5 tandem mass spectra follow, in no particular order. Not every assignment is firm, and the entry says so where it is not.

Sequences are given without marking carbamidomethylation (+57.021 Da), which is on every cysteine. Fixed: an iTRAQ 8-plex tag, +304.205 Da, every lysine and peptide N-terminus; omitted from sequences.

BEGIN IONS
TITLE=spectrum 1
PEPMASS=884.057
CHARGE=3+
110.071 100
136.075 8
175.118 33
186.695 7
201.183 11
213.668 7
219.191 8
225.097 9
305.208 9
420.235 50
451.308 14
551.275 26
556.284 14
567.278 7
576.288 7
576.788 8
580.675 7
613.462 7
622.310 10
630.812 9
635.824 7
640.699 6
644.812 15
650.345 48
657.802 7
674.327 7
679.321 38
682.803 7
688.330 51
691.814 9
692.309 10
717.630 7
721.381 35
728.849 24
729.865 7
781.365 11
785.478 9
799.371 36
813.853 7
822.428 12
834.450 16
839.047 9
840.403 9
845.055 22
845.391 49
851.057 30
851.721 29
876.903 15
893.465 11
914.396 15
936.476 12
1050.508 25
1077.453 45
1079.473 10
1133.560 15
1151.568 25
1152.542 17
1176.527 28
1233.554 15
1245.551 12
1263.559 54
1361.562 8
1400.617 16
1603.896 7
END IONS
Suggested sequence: DMVATNNTHSVYDSSS[+79.9663]SFFR at M+1 - low; or DMVATNNTHSVYDSS[+79.9663]SSFFR at M+1 - very low; or DMVATNNTHSVYDS[+79.9663]SSSFFR at M+1 - very low
Source protein: tRNA/rRNA methyltransferase SpoU type domain-containing protein (PTTT1_LOCUS19675, A0A8J9S434) | Position in protein: 451-470
Matched peaks for the first candidate:
- imm. H, 110.071
- imm. Y, 136.075
- y1, 175.118
- internal HS, 225.097
- intact tag, 305.208
- b1, 420.235
- b2, 551.275
- y4, 556.284
- b9^2, 644.812
- b3, 650.345
- b10-H2O^2, 679.321
- b10^2, 688.330
- b4, 721.381
- b11-H2O^2, 728.849
- y7-H3PO4, 799.371
- b5, 822.428
- parent-H3PO4^3, 851.057
- b13^2, 876.903
- y8-H3PO4, 914.396
- b6, 936.476
- b7, 1050.508
- y9-H3PO4, 1077.453
- b8-H2O, 1133.560
- b8, 1151.568
- y10-H3PO4, 1176.527
- y11-H3PO4, 1263.559
- y12-H3PO4, 1400.617

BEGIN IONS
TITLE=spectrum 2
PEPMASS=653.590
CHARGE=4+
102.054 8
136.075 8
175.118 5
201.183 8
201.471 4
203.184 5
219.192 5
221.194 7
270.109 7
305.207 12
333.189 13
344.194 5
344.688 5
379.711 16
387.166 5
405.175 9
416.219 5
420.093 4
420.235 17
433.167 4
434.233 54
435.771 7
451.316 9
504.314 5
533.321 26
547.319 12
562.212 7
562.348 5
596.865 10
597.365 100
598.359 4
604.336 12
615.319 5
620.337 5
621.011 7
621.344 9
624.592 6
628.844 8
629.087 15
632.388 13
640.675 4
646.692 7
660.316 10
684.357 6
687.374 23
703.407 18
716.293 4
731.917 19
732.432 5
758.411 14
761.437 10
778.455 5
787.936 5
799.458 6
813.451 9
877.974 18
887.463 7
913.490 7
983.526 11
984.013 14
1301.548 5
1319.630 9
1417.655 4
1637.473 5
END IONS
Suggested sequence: DLVEKPDGYEAT[+79.9663]GLTGTR at M+1 - very high
PTMs: phosphorylation on T12 | Calculated monoisotopic mass: 2609.3199 Da | Source protein: Protein kinase domain-containing protein (PHATRDRAFT_36322, B7G108) | Position in protein: 323-340 | Residues whose order the peaks leave open: P6-D7, G16-T17
Matched peaks:
- imm. E, 102.054
- imm. Y, 136.075
- y1, 175.118
- internal PDG, 270.109
- y3, 333.189
- y7-H3PO4^2, 344.194
- y8-H3PO4^2, 379.711
- y4-H2O, 416.219
- b1, 420.235
- internal PDGY, 433.167
- y4, 434.233
- b2, 533.321
- y5, 547.319
- internal PDGYE, 562.212
- internal EK, 562.348
- b5^2, 597.365
- y6, 604.336
- parent-H3PO4^4, 628.844
- b3, 632.388
- y15^3, 660.316
- y7-H3PO4, 687.374
- b7^2, 703.407
- b8^2, 731.917
- y8-H3PO4, 758.411
- b4, 761.437
- b9^2, 813.451
- b10^2, 877.974
- y9-H3PO4, 887.463
- b11^2, 913.490
- b13-H3PO4^2, 983.526
- y13-H3PO4, 1319.630

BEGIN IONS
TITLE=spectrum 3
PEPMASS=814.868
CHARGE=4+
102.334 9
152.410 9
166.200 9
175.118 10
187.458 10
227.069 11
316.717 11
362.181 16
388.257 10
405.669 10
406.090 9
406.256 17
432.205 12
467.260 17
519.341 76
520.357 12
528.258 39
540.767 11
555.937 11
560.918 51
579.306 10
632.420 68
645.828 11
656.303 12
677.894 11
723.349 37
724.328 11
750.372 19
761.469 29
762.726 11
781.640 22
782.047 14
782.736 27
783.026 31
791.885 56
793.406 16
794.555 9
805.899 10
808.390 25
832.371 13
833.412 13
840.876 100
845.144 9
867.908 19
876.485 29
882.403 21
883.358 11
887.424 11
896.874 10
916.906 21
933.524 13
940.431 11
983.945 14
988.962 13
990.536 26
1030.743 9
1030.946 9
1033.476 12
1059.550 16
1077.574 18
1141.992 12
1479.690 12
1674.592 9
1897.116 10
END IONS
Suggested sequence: TLIEN[+0.9840]GGS[+79.9663]SGSSTPPT[+79.9663]SHVTASPHAENR - high
PTMs: deamidation on N5, phosphorylation on S8 and phosphorylation on T16 | Calculated monoisotopic mass: 3255.4389 Da | Source protein: mannose-6-phosphate isomerase (PMI1, B7FTI5) | Position in protein: 2-29 | Residues whose order the peaks leave open: S8-T13, P14-S22, P23-N27
Matched peaks:
- y1, 175.118
- y6^2, 362.181
- b1, 406.256
- y8-H2O^2, 432.205
- b2, 519.341
- y15^3, 560.918
- b3, 632.420
- y6, 723.349
- b4, 761.469
- y15-H3PO4^2, 791.885
- y15-NH3^2, 832.371
- y15^2, 840.876
- b5, 876.485
- y16-H2O^2, 882.403
- b6, 933.524
- b7, 990.536
- b8-H3PO4, 1059.550
- y23-H3PO4^2, 1141.992

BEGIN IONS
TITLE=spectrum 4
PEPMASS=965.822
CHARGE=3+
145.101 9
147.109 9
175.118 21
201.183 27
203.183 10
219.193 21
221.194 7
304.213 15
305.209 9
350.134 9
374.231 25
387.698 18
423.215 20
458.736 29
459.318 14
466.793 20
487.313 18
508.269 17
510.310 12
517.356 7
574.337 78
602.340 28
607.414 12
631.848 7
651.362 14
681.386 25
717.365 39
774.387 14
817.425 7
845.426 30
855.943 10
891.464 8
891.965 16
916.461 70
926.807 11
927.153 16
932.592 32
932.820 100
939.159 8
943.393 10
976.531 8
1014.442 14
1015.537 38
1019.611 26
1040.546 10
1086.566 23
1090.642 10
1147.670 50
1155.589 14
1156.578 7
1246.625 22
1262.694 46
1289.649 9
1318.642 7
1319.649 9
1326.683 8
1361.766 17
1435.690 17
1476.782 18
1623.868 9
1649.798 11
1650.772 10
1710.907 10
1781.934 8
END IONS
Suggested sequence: S[+79.9663]IDDGAAVASFDVDGASPVEKR at M+1 - very high
PTMs: phosphorylation on S1 | Calculated monoisotopic mass: 2893.4320 Da | Source protein: Uncharacterized protein (PTTT1_LOCUS9795, A0A8J9X2A1) | Position in protein: 8-29 | Residues whose order the peaks leave open: S1-I2, G5-A6, P18-E20
Matched peaks:
- y1, 175.118
- y2^2, 304.213
- intact tag, 305.209
- internal SFD, 350.134
- y5^2, 466.793
- b2-H3PO4, 487.313
- y6^2, 510.310
- y8^2, 574.337
- b3-H3PO4, 602.340
- y2, 607.414
- y9^2, 631.848
- y10^2, 681.386
- b4-H3PO4, 717.365
- b5-H3PO4, 774.387
- b6-H3PO4, 845.426
- y13^2, 855.943
- y14^2, 891.464
- y14^2 isotope, 891.965
- b7-H3PO4, 916.461
- y5, 932.592
- parent-H3PO4^3, 932.820
- b6, 943.393
- y16^2, 976.531
- b7, 1014.442
- b8-H3PO4, 1015.537
- y6, 1019.611
- y18^2, 1040.546
- b9-H3PO4, 1086.566
- y7, 1090.642
- y8, 1147.670
- y20^2, 1155.589
- y9, 1262.694
- y10, 1361.766
- b12-H3PO4, 1435.690
- y11, 1476.782
- y12, 1623.868
- b14-H3PO4, 1649.798
- y13, 1710.907
- y14, 1781.934

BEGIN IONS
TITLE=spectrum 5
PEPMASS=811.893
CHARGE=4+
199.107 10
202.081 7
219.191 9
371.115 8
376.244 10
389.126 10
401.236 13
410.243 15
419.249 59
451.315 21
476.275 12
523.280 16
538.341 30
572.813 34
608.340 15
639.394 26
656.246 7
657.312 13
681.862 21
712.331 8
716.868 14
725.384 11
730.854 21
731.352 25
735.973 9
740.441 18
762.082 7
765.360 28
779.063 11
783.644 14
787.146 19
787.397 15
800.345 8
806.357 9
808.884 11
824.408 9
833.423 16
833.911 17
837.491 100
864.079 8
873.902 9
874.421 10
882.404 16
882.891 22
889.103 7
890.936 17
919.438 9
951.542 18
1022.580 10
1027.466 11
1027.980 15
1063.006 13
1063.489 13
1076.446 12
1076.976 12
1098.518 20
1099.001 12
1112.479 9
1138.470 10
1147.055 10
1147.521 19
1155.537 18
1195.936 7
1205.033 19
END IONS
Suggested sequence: AS[+79.9663]REDLSVAFSSEN[+0.9840]GTDAANPTTSK - high
PTMs: phosphorylation on S2 and deamidation on N14 | Calculated monoisotopic mass: 3243.5394 Da | Source protein: Uncharacterized protein (PTTT1_LOCUS11125, A0A8J9S2C5) | Position in protein: 38-62 | Residues whose order the peaks leave open: S2-A9, S11-E13, N14-D17
Matched peaks:
- internal PT, 199.107
- b1, 376.244
- internal SEN[+0.9840]G, 389.126
- y5-H2O^2, 410.243
- y5^2, 419.249
- y1, 451.315
- y6^2, 476.275
- b7-H3PO4^2, 523.280
- y2, 538.341
- b8-H3PO4^2, 572.813
- b9-H3PO4^2, 608.340
- y3, 639.394
- b9^2, 657.312
- b10-H3PO4^2, 681.862
- b11-H3PO4^2, 725.384
- b10^2, 730.854
- b10^2 isotope, 731.352
- y4, 740.441
- b11-H2O^2, 765.360
- parent-H3PO4^4, 787.397
- b12-H2O^2, 808.884
- b13-H3PO4^2, 833.423
- y5, 837.491
- b13-NH3^2, 873.902
- b13^2, 882.404
- b14-H3PO4^2, 890.936
- b15-H3PO4^2, 919.438
- y6, 951.542
- y7, 1022.580
- b17-H3PO4^2, 1027.466
- b18-H3PO4^2, 1063.006
- b17^2, 1076.446
- b19-H3PO4^2, 1098.518
- b19^2, 1147.521
- b20-H3PO4^2, 1155.537

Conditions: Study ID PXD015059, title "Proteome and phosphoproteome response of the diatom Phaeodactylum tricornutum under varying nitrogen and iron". Organism of origin: Phaeodactylum tricornutum. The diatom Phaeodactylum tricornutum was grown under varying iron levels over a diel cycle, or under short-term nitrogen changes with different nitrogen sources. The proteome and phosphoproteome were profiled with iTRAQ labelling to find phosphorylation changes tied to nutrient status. Proteolysis was carried out with trypsin. Mass spectrometer used: LTQ Orbitrap Velos.